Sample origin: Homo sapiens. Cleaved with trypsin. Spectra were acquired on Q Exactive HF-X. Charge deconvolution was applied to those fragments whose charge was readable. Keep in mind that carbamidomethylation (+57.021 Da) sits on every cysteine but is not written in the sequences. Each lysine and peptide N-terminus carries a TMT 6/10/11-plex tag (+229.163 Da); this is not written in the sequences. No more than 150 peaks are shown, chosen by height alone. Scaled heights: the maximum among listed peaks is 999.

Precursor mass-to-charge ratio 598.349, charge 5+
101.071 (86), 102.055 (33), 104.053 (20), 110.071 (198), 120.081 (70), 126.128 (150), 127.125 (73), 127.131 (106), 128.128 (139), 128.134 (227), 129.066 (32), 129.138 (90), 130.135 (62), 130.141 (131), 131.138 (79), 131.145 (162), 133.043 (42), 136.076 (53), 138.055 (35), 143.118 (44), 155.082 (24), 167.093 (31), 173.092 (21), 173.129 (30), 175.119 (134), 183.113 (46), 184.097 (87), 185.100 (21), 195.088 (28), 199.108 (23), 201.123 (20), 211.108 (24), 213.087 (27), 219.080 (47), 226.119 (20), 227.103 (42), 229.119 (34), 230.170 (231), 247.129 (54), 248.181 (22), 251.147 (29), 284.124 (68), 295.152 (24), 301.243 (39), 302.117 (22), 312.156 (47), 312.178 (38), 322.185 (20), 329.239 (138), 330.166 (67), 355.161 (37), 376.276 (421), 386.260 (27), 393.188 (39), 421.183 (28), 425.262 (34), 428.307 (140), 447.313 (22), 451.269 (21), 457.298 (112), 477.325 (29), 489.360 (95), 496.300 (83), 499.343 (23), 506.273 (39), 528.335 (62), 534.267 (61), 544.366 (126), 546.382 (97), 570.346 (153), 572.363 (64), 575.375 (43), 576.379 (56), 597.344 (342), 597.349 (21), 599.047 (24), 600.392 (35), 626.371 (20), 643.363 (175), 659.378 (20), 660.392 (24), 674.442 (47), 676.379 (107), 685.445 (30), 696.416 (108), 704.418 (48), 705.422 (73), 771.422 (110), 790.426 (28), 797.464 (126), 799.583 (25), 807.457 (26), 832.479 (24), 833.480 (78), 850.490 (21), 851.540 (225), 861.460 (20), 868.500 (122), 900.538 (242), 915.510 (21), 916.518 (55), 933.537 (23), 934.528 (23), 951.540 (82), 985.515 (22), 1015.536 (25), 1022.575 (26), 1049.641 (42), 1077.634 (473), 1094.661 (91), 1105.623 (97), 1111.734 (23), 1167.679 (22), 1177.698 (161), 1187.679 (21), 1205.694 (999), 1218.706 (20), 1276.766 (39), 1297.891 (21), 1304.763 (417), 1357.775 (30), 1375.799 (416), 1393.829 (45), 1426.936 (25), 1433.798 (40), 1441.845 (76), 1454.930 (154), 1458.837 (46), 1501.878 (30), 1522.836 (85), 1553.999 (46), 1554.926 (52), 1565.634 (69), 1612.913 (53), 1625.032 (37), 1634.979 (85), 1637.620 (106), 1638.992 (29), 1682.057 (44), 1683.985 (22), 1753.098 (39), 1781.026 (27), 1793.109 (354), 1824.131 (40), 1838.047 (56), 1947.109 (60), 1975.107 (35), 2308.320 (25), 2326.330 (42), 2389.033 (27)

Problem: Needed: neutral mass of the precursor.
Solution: It comes to 2986.709 Da, via (m/z − 1.00728) × 5.

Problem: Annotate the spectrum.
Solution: 101.07 Q immonium; 102.06 E immonium; 110.07 H immonium; 126.13 reporter; 127.13 reporter; 127.13 reporter; 128.13 reporter; 128.13 reporter; 129.14 reporter; 130.14 reporter; 130.14 reporter; 131.14 reporter; 131.15 reporter; 230.17 tag ion; 284.12 internal PEG; 301.24 a1+; 329.24 b1+; 355.16 internal PEGA; 376.28 y1+; 421.18 internal PEGH; 457.30 b2+; 489.36 y2+; 528.34 b3+; 534.27 internal PEGHL; 546.38 y3+; 572.36 internal DVK; 600.39 y4-NH3+; 643.36 b4+; 674.44 y5+; 685.45 internal DVKL; 771.42 b5+; 900.54 y7+; 985.52 b7+; 1433.80 y12+; 1441.85 b9+; 1554.93 b10+; 1781.03 b12+; 1838.05 b13+; 1947.11 a14+; 1975.11 b14+

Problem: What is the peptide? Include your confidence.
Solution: VQADQVDVKLPEGHLPEGAGLK
Confidence: 0.99

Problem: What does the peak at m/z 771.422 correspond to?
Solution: The ion observed at m/z 771.422 is b5+. It represents the first 5 residues (VQADQ), charge 1+.

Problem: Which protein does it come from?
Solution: Protein AHNAK2 (AHNAK2, Q8IVF2), residues 1057 to 1078.